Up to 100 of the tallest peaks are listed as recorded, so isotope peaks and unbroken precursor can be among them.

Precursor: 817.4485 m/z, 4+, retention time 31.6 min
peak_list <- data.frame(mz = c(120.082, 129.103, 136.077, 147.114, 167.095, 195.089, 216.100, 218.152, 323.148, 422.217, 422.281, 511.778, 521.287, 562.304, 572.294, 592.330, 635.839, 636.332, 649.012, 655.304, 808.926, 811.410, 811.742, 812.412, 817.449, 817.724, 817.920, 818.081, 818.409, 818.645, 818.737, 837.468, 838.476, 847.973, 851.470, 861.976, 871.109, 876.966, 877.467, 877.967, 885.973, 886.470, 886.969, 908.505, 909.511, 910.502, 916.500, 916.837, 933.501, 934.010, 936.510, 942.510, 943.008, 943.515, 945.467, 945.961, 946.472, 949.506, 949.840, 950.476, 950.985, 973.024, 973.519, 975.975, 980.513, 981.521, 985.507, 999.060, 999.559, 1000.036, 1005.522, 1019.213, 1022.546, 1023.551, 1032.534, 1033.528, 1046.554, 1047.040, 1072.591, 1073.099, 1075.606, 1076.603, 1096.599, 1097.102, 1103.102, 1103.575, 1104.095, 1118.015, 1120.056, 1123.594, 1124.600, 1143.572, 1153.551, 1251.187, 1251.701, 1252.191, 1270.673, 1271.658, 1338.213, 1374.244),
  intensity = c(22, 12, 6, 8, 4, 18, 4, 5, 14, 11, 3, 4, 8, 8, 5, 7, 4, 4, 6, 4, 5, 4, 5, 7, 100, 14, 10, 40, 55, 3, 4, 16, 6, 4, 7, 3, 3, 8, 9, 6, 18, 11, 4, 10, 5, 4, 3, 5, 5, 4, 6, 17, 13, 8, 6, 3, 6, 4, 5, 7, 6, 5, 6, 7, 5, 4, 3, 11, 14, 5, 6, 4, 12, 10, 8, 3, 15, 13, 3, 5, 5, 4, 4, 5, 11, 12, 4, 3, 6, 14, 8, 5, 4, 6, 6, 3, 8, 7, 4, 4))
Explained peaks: 147.11: y1+ +K | 422.28: y3+ +FK | 837.47: y7+ | 908.51: y8+ +A | 1022.55: y9+ +N | 511.78: y9++ | 1123.59: y10+ +T | 562.30: y10++ | 1270.67: y11+ +F | 635.84: y11++ | 847.97: y15++ | 1096.60: y19++ | 1251.19: y22++ +PLV | 1338.21: y24++ +SS | 195.09: b2+ +GH | 323.15: b3+ +Q | 422.22: b4+ +V | 521.29: b5+ +V | 592.33: b6+ +A | 1075.61: b11+ | 885.97: b17++ | 942.51: b18++ +L | 999.06: b19++ +L | 1072.59: b20++ +F | 129.10: y1-H2O+ | 1005.52: y9-NH3+ | 876.97: b17-H2O++ | 933.50: b18-H2O++ | 167.10: a2+ | 817.45: parent++++ | 216.10: TN internal | 120.08: F immonium | 838.48: y7+ isotope | 877.47: b17-H2O++ isotope | 877.97: b17-H2O++ 2nd isotope | 886.47: b17++ isotope | 886.97: b17++ 2nd isotope | 909.51: y8+ isotope | 934.01: b18-H2O++ isotope | 943.01: b18++ isotope | 943.52: b18++ 2nd isotope | 999.56: b19++ isotope | 1023.55: y9+ isotope | 1073.10: b20++ isotope | 1076.60: b11+ isotope | 1097.10: y19++ isotope | 1124.60: y10+ isotope
Matches:
1) GHQVVASSPLVPREDPTLLFTNAGMVQFKK, probability 0.99
Modified residues: none
Molecular formula: C147H236N40O42S
Theoretical neutral mass: 3265.7282 Da
Mass error: +11.2 ppm
Intensity explained: 56%
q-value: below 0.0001
From protein: Alanine--tRNA ligase (alaS, A0A4P6HHZ8)
Observed mass: 3265.765 Da

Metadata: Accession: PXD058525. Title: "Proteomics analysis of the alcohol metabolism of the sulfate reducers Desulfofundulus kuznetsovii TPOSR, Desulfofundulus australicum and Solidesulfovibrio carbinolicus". Proteins were cut into peptides with trypsin. The instrument was Orbitrap Exploris 480, and the fragmentation method was HCD.